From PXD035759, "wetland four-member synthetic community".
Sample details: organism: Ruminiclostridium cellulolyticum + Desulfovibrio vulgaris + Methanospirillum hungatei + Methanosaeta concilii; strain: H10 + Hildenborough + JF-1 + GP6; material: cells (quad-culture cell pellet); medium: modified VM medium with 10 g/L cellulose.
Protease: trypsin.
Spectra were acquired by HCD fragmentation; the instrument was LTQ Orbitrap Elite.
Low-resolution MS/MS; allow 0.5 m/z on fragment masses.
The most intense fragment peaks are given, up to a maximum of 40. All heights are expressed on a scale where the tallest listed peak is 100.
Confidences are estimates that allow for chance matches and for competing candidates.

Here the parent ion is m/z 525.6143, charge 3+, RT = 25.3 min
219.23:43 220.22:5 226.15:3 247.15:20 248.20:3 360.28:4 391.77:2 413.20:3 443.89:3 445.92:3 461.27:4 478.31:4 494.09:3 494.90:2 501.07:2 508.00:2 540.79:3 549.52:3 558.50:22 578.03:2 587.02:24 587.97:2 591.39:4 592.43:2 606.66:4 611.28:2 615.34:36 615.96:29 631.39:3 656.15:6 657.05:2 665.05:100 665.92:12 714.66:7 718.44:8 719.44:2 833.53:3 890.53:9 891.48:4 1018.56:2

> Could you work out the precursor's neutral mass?
1573.821 Da, where the mass equals 3 times (m/z − 1.00728).

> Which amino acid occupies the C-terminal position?
Lysine, K.

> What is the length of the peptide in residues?
Its length is 16 residues.

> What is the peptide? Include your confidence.
#1 FVVGGPQGDSGLTGRK (99%)

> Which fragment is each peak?
a2 = 219.23, b2 = 247.15, y3 = 360.28, y9^2 = 445.92, y4 = 461.27, y11^2 = 558.50, y12^2 = 587.02, y13^2 = 615.34, y6 = 631.39, y14^2 = 665.05, y7 = 718.44, y7 iso1 = 719.44, y8 = 833.53, y9 = 890.53, y9 iso1 = 891.48, y10 = 1018.56